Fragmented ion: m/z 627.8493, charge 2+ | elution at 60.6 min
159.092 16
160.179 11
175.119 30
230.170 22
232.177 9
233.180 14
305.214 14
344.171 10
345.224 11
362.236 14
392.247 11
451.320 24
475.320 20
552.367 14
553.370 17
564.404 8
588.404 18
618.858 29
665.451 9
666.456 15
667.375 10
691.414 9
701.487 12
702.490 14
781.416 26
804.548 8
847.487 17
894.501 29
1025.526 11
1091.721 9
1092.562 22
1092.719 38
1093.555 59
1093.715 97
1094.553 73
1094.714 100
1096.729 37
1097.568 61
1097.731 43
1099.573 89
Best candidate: (tmtpro)-SFQNLWR
Probability correct: 0.90
Other possibilities: nothing close
Modified residues: a TMTpro tag on the N-terminus | Explained intensity: 14% | Backbone bonds with an ion: 5 of 6 | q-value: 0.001 | Taxon: Mus musculus
Identified fragments: 175.119 (y(1)); 894.501 (b(5)); 781.416 (b(4)); 159.092 (imm. W); 305.214 (intact tag); 392.247 (b(1)); 667.375 (b(3)); 344.171 (y(2)-NH3)

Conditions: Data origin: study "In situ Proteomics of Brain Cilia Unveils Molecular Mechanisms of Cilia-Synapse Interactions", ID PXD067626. Material from Mus musculus was analysed. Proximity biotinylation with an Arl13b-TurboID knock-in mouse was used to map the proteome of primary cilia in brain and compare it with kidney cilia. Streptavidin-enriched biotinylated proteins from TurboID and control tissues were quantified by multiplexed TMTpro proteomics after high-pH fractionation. Experimental condition: extract: streptavidin-enriched biotinylated proteins; fraction: fraction 11. Digestion enzyme: trypsin. Fragment ions were generated by HCD.